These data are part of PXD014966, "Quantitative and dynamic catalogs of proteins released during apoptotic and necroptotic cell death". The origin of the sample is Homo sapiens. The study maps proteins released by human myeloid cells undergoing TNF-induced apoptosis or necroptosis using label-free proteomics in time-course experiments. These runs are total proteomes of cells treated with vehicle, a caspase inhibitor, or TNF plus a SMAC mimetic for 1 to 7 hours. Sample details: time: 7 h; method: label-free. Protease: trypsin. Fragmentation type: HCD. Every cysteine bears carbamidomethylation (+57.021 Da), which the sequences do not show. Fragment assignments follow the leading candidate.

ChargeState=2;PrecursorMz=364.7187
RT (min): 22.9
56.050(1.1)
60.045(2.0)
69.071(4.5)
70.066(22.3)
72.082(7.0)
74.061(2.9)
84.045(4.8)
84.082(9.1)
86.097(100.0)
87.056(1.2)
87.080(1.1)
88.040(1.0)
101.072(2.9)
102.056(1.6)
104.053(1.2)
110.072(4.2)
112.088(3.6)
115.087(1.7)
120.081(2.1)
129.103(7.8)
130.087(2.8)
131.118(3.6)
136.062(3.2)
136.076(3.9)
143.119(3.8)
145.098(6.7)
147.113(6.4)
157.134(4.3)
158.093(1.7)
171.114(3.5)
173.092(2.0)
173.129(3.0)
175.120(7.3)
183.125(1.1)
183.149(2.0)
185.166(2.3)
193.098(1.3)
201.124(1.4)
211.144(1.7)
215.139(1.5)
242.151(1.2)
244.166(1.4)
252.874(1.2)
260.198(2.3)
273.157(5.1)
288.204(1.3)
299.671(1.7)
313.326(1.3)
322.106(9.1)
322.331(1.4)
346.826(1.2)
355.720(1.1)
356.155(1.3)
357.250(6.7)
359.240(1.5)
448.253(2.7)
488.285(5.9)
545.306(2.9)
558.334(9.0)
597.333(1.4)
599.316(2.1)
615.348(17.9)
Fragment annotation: 147.113 -> y1 +K, 260.198 -> y2 +I, 357.250 -> y3 +P, 615.348 -> y7, 171.114 -> b2 +IG, 129.103 -> y1-H2O, 130.087 -> y1-NH3, 242.151 -> y5-H2O(2+), 597.333 -> y7-H2O, 143.119 -> a2, 183.149 -> int(PI-CO), 211.144 -> int(PI), 60.045 -> imm S, 70.066 -> imm P, 84.082 -> imm K-NH3, 86.097 -> imm L/I
Best candidate: IGGGSPIK
Probability: 98%
PTMs: none
Theoretical neutral mass: 727.4228 Da
Precursor mass error: +0.0 ppm
Intensity explained: 59%
Bond coverage: 5 of 7
Stretches of unproven order: G3-S5